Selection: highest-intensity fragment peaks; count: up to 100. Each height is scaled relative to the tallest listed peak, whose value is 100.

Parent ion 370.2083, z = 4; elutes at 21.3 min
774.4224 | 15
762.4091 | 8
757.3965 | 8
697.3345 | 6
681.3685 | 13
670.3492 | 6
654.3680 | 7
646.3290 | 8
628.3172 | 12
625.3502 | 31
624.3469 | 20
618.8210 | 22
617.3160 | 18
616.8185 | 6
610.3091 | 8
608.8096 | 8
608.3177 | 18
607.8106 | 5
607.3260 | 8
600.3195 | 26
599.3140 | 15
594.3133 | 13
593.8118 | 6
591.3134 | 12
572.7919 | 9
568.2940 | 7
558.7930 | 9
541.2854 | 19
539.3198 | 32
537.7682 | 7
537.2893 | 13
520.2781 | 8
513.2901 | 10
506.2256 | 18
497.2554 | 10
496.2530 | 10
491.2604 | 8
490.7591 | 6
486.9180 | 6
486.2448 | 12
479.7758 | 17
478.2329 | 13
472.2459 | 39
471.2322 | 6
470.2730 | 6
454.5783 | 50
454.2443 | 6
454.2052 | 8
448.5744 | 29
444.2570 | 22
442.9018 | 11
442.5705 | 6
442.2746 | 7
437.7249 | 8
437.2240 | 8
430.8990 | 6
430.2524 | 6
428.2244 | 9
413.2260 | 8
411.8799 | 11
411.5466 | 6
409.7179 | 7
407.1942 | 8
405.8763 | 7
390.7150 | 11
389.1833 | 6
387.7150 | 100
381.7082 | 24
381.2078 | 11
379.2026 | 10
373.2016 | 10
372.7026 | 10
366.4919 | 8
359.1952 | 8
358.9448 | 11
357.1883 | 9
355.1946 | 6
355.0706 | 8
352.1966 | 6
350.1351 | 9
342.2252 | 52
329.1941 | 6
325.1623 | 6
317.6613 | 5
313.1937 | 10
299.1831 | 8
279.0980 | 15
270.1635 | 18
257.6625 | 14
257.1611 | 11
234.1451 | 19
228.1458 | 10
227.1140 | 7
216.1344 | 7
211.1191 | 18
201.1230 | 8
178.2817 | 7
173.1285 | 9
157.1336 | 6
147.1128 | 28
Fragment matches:
y1 147.1128
y2-H2O 216.1344
y2 234.1451
YDA internal 350.1351
y6 2+ 352.1966
y7-NH3 2+ 379.2026
y7 2+ 387.7150
KYD internal 407.1942
ARQG internal 413.2260
y8 2+ 444.2570
KYDA internal 478.2329
y9 2+ 479.7758
b4 520.2781
y10 2+ 537.2893
b5 591.3134
y11-NH3 2+ 610.3091
y11 2+ 618.8210
y7-NH3 757.3965
y7 774.4224
Peptide call: IKYDAIARQGQSK (high)
Chemical formula: C64H108N20O20
Theoretical neutral mass: 1476.8049 Da
Precursor error: -0.5 ppm
Cleavages seen: 8 of 12
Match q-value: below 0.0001
Residues whose order the peaks leave open: I1-K2, R8-Q11

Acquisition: Organisms in this study: Homo sapiens and Mus musculus. Recorded for this sample: genotype: JMJD5 catalytically dead mutant. The peptides result from digestion with trypsin. Spectra from Orbitrap Fusion Lumos, fragmentation method HCD.